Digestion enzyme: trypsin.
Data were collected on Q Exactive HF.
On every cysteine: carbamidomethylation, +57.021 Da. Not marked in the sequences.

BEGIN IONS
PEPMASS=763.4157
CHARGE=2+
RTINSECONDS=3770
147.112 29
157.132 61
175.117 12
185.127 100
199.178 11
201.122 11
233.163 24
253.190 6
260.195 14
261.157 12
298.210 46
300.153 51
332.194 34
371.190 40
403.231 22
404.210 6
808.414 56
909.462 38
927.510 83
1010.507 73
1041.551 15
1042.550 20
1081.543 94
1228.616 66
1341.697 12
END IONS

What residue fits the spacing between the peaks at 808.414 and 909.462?
Delta = 101.048; match: threonine (T) (residue mass 101.048).

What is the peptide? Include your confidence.
#1 LAIFATTGYLADAAK: 99%

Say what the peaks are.
185.127 b2, 1081.543 y11, 1010.507 y10, 1228.616 y12, 157.132 a2, 808.414 y8, 300.153 internal LAD, 298.210 b3, 371.190 internal LADA, 909.462 y9, 332.194 internal AIF, 147.112 y1, 233.163 internal IF-CO, 403.231 internal AIFA, 261.157 internal IF, 1341.697 y13, 201.122 y2-NH3, 404.210 y4

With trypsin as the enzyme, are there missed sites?
No site was missed.

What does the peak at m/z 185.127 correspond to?
The annotation at m/z 185.127 is b2, which stands for the first 2 residues (LA), charge 1+.

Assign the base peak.
The signal at m/z 185.127 is annotated b2: the first 2 residues (LA), charge 1+.

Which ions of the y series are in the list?
y1, y4, y8, y9, y10, y11, y12 and y13.